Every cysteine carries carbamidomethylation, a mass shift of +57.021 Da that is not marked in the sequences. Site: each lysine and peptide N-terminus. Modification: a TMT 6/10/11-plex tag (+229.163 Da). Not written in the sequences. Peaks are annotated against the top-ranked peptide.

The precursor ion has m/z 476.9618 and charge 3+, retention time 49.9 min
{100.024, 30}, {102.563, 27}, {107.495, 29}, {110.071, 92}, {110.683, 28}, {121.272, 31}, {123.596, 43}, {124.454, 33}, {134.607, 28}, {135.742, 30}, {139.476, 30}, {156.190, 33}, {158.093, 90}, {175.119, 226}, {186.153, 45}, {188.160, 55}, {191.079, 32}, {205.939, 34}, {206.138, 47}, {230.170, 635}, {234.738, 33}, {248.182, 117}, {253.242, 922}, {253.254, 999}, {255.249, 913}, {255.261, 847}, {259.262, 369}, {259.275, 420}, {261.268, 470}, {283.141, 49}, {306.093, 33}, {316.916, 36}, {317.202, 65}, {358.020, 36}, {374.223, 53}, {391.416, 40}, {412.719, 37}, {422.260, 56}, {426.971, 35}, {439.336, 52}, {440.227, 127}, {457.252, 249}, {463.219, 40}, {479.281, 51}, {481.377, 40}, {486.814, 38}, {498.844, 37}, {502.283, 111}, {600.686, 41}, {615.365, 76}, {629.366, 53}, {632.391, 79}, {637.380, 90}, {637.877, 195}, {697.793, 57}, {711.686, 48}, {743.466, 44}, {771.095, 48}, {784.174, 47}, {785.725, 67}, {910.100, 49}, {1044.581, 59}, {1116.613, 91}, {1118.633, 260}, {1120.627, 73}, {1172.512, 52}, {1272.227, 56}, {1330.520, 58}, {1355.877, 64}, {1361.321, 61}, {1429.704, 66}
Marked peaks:
ion	m/z
y1-NH3	158.093
y1	175.119
intact tag	230.170
b1	317.202
b2	374.223
y4-NH3	440.227
y4	457.252
b5^2	486.814
b3	502.283
b4	615.365
Putative peptide: SGQLKPGQR
Reliability: good, 90%
Close rivals: none found
PTMs: only the fixed ones | Chemical formula: C56[13C]8H111N17[15N]2O17 | Calculated mass: 1427.8614 Da | Matched intensity: 17% | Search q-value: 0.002 | From protein: Msx2-interacting protein (MGAL_10B040561, A0A8B6HMX2) | Measured neutral mass: 1427.864 Da | Stretches of unproven order: P6-Q8

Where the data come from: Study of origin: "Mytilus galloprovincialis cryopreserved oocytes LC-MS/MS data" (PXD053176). Source species: Mytilus galloprovincialis. Protein extraction, acetone precipitation, TCEP reduction, iodoacetamide alkylation, trypsin digestion, TMT10plex labelling, multiplexing and pre-fractionation into 8 fractions; LC-ESI-MS/MS on an LTQ Orbitrap Elite. Sample conditions: material: oocytes; multiplexed conditions: seawater control, DMSO 1.5 M, ethylene glycol 1.5 M, each cryoprotectant with flash freezing or monitored slow freezing; fraction: 7. Protease for the digest: trypsin. The mass spectrometer was LTQ Orbitrap Elite.